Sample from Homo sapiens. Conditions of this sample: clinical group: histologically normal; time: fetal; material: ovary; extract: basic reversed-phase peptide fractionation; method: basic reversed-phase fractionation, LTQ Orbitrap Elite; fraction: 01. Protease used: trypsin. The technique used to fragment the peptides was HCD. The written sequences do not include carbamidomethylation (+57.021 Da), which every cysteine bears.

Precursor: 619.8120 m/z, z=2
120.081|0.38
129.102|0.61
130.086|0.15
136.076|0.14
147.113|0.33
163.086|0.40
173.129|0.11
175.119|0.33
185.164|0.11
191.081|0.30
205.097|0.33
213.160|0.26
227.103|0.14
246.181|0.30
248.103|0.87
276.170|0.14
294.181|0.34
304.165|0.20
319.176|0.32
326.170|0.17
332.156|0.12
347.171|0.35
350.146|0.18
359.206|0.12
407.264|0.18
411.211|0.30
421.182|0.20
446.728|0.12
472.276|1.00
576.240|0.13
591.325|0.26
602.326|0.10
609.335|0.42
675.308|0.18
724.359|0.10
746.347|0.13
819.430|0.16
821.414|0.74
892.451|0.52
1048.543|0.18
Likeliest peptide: (+43.01)-FGVAPDHPEVK (prob. 0.99)
PTMs: carbamylation on the N-terminus; Precursor mass error: +0.3 ppm; Matched intensity: 76%; Cleavages seen: 9 of 10; From protein: NADPH:adrenodoxin oxidoreductase, mitochondrial (FDXR, P22570)
Marked peaks: 120.08: imm. F; 129.10: y1-H2O; 130.09: y1-NH3; 147.11: y1; 163.09: a1; 191.08: b1; 227.10: int. PE; 246.18: y2; 248.10: b2; 319.18: a3; 326.17: int. PEV; 347.17: b3; 350.15: int. PDH; 411.21: y7++; 421.18: int. APDH; 446.73: y8++; 472.28: y4; 576.24: int. PDHPE; 591.33: y5-H2O; 609.34: y5; 675.31: int. PDHPEV; 724.36: y6; 821.41: y7; 892.45: y8; 1048.54: y10